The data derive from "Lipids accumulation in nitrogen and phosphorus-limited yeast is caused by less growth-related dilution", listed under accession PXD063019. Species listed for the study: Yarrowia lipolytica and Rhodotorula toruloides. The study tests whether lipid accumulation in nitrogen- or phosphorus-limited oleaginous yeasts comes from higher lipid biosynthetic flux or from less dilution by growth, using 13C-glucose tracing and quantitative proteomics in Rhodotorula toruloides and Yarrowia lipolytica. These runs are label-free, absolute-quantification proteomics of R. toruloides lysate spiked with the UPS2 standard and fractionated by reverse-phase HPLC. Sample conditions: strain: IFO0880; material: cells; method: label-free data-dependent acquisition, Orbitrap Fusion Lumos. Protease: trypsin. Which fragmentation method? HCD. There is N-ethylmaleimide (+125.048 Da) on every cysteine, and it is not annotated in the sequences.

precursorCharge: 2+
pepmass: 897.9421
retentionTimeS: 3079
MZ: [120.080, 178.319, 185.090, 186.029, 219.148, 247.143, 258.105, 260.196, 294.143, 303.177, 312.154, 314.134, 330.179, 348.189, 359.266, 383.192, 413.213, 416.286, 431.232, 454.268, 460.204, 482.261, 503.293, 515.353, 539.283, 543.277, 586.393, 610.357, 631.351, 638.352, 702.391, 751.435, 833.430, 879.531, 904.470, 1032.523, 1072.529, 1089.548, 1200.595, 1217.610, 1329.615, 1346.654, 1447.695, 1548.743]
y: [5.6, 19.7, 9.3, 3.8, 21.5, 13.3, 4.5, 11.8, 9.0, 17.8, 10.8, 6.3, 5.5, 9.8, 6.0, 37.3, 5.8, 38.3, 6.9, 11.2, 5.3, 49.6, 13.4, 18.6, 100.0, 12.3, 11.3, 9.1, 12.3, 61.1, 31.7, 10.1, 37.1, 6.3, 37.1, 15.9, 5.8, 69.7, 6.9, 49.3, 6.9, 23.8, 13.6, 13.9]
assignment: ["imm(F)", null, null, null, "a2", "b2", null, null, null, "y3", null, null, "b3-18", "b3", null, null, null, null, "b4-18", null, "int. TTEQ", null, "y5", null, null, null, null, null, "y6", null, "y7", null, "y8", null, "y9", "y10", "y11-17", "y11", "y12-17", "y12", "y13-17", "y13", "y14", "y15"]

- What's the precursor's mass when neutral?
  1793.870 Da, calculated as (m/z − 1.00728) × 2.

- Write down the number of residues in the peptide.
  17 residues in total.

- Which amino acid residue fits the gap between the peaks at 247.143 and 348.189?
  Spacing 101.046 -> threonine (T), residue mass 101.048.

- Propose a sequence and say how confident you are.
  1. FVTTEQGQAMAQSIGAR (high, 99%)

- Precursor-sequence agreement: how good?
  Calculated m/z: 897.9438; error: -1.9 ppm.